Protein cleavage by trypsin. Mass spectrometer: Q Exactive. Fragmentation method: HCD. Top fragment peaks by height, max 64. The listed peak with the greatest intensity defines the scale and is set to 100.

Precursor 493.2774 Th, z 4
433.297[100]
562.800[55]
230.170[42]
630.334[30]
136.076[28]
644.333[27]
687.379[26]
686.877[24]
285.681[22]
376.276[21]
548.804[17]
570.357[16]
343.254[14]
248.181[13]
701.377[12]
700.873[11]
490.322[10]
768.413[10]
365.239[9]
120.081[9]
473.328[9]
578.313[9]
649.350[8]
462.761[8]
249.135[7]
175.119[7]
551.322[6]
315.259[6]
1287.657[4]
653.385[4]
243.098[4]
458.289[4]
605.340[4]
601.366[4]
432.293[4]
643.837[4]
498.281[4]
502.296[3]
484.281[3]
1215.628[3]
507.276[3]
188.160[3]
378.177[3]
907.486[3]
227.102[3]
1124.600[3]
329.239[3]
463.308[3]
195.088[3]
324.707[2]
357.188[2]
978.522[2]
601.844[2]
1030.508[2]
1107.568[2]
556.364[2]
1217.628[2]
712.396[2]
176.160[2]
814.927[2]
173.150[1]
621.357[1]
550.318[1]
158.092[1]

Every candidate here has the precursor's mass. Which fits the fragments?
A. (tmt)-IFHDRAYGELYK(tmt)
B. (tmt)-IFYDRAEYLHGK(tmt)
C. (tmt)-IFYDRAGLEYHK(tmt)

B, peptide (tmt)-IFYDRAEYLHGK(tmt). Matched b and y ions by option: 3 for A, 16 for B and 8 for C.

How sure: confident, 99%
Assignments: 120.08 immonium F; 136.08 immonium Y; 195.09 HG internal; 230.17 cleaved tag; 285.68 y3^2; 315.26 a1; 343.25 b1; 357.19 RAE internal; 376.28 y1; 433.30 y2; 462.76 b5^2; 490.32 b2; 498.28 b6^2; 562.80 b7^2; 570.36 y3; 601.84 y8^2; 644.33 b8^2; 653.39 b3; 700.87 b9^2; 701.38 b9^2+i; 768.41 b4; 907.49 b5-NH3; 978.52 b6-NH3; 1107.57 b7-NH3; 1124.60 b7; 1287.66 b8